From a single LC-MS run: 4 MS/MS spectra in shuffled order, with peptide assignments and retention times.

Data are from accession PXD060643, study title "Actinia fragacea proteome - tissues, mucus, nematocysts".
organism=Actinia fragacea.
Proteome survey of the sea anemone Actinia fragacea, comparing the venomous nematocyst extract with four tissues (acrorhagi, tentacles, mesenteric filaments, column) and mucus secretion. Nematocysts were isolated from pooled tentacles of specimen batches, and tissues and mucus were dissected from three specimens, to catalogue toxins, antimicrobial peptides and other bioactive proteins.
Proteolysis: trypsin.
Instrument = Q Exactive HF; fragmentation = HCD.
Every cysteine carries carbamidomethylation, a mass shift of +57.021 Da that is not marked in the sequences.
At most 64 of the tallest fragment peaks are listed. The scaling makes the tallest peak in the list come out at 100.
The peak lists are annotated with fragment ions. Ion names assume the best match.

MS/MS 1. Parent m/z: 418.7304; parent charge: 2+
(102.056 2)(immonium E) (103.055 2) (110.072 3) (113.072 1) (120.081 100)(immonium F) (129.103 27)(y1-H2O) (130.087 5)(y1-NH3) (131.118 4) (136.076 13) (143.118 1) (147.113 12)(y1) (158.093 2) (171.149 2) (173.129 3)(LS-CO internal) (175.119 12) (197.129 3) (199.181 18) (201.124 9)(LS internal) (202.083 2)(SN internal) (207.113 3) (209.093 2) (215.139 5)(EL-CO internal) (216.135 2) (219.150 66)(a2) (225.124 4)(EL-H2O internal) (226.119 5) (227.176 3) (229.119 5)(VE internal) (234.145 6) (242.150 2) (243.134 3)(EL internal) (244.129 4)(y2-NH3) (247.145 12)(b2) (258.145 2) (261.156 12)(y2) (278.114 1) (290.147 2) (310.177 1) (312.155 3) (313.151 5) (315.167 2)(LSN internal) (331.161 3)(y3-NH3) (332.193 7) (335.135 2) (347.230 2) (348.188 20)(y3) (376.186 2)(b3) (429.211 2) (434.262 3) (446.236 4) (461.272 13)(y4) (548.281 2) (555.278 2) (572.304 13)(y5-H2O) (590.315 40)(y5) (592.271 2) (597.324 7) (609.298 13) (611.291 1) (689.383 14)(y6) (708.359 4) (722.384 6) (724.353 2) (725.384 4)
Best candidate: FVELSNK
Confidence: near certain, 99%
RT: 20.8 min

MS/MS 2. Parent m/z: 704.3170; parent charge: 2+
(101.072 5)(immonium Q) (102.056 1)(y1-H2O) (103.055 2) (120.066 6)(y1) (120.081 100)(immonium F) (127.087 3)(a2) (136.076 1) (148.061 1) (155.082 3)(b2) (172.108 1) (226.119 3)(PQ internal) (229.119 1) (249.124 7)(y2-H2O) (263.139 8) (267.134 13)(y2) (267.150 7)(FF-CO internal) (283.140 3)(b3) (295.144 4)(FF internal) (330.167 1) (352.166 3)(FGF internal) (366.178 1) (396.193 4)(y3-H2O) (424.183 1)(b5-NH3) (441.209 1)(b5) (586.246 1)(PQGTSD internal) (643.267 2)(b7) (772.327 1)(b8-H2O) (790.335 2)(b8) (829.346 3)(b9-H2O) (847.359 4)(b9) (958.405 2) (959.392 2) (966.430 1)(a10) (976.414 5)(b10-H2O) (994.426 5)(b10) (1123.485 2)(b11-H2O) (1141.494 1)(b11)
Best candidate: GPQGTSDFGFFFT
Confidence: near certain, 99%
RT: 76.6 min

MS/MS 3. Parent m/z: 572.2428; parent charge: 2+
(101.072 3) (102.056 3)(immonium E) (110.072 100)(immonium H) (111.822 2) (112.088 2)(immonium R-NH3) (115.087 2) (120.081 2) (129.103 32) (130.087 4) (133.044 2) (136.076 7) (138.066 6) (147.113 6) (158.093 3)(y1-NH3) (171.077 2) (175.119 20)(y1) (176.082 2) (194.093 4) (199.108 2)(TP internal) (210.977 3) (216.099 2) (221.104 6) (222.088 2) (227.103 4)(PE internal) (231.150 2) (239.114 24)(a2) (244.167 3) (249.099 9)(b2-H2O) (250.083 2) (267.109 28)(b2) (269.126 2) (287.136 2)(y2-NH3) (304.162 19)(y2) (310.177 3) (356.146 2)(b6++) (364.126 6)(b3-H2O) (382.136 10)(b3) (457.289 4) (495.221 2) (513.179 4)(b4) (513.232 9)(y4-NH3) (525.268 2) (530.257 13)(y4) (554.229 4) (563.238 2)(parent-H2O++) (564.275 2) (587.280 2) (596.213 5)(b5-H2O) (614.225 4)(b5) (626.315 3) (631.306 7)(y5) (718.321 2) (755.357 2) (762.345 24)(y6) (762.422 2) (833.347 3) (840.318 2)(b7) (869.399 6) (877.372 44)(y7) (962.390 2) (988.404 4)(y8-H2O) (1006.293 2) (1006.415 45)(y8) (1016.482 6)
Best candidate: HEDMTPEER
Confidence: near certain, 99%
RT: 9.1 min

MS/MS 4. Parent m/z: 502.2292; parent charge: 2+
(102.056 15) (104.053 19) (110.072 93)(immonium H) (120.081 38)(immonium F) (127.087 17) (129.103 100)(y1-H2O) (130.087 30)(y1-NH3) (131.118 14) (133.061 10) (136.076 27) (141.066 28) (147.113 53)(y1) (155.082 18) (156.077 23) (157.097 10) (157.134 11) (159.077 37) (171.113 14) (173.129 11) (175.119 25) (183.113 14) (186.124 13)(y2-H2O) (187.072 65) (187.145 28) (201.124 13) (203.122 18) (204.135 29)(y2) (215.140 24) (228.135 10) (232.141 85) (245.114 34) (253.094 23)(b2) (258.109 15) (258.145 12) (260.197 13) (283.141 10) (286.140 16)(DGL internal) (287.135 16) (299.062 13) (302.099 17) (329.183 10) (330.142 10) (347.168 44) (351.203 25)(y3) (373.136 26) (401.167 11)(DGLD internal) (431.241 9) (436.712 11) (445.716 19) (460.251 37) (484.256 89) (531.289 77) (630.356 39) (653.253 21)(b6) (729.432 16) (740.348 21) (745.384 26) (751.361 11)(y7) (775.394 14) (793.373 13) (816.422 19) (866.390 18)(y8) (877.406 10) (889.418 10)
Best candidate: HDGLDDFGK
Confidence: near certain, 99%
RT: 21.6 min